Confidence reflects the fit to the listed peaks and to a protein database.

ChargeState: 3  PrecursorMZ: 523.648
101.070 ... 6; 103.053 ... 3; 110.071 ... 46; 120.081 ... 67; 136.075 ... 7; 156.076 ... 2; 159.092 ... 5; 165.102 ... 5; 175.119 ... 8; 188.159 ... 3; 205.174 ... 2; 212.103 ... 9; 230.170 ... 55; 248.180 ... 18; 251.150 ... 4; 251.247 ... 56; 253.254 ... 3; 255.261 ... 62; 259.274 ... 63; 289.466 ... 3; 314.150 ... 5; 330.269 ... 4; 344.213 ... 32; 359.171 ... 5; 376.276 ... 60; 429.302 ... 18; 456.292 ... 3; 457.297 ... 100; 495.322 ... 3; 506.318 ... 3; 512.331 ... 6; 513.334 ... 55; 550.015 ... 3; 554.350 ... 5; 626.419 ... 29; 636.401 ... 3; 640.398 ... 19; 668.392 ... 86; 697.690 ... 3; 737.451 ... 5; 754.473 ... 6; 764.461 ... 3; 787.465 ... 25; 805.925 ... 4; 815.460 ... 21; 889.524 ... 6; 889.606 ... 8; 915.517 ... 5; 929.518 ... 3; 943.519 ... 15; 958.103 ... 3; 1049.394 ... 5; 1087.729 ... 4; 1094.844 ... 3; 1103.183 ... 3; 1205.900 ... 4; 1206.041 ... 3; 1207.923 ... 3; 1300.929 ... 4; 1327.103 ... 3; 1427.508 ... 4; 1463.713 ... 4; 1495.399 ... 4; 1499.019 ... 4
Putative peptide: [+229.1629]-NLPNFQLHK[+229.1629]
ID confidence: 0.99
Chemical formula: C67[13C]8H119N17[15N]2O17
Theoretical neutral mass: 1567.9240 Da
Matched intensity: 66%
Observed mass: 1567.922 Da
Order taken from the database: none
Peaks accounted for:
101.070	imm(Q)
110.071	imm(H)
120.081	imm(F)
212.103	PN internal
230.170	cleaved tag
251.150	LH internal
344.213	b_1
359.171	PNF internal
376.276	y_1
429.302	a_2
457.297	b_2
495.322	y_2-H2O
513.334	y_2
554.350	b_3
626.419	y_3
640.398	a_4
668.392	b_4
737.451	y_4-NH3
754.473	y_4
787.465	a_5
815.460	b_5
943.519	b_6

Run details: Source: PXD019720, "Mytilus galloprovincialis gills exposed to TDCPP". The sample originates from Mytilus galloprovincialis. Experimental condition: run type: fraction series; material: gills; mixed conditions: control, solvent control (acetone) and TDCPP 10 µg/L at 7 and 28 days; extract: high pH reversed-phase peptide fraction; fraction: fraction 8. Proteolysis was carried out with trypsin. Mass spectrometer: LTQ Orbitrap Elite.